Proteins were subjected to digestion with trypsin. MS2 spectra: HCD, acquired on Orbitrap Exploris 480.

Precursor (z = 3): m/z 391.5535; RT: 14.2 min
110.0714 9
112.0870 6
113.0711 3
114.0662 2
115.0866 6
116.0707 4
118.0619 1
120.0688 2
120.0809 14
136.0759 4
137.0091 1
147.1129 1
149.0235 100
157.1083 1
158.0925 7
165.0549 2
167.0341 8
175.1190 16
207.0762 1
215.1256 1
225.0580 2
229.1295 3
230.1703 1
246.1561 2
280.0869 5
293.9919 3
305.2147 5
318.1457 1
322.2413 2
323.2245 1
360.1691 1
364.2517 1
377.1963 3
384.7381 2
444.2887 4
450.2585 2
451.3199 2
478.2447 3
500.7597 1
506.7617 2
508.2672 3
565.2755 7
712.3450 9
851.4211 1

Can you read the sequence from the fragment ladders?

The precursor has m/z 391.5535 and charge 3+, which gives a neutral mass of 1171.639 Da.

y ions: C-terminus first, starting mass water plus a proton (19.018):
y1 175.1190: +156.1012 = R
y2 246.1561: +71.0371 = A
y3 377.1963: +131.0402 = M
y4 478.2447: +101.0484 = T
y5 565.2755: +87.0308 = S
y6 712.3450: +147.0695 = F
Remaining mass between the last y ion and MH+: 460.30 = R with the terminal +304.21

We match the spectrum to [TMTpro]-RFSTMAR, calculated mass 1171.646 Da.

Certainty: confident
Assigned peaks: 112.0870: imm R-NH3 | 120.0809: imm F | 157.1083: y1-H2O | 158.0925: y1-NH3 | 175.1190: y1 | 229.1295: y2-NH3 | 246.1561: y2 | 305.2147: cleaved tag | 360.1691: y3-NH3 | 377.1963: y3 | 478.2447: y4 | 565.2755: y5 | 712.3450: y6